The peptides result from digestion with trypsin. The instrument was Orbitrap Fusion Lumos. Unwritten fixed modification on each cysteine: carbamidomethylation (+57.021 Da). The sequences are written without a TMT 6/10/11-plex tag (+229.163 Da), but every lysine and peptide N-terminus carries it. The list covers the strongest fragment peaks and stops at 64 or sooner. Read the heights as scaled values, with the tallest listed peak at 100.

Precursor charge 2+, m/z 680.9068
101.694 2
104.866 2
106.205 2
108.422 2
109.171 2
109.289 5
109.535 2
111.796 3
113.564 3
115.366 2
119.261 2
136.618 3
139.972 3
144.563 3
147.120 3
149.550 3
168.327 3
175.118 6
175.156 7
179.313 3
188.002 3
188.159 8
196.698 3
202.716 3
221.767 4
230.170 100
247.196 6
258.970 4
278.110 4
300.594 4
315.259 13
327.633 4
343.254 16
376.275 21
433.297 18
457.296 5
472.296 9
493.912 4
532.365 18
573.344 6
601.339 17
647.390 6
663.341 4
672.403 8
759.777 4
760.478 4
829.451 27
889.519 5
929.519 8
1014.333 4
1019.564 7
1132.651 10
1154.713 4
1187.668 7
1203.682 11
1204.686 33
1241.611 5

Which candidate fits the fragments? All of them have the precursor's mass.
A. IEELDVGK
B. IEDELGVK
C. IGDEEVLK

(A)

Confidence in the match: secure
Fragment assignments: 230.170 intact tag | 315.259 a1 | 343.254 b1 | 376.275 y1 | 433.297 y2 | 472.296 b2 | 532.365 y3 | 573.344 a3 | 601.339 b3 | 647.390 y4 | 760.478 y5 | 829.451 b5 | 889.519 y6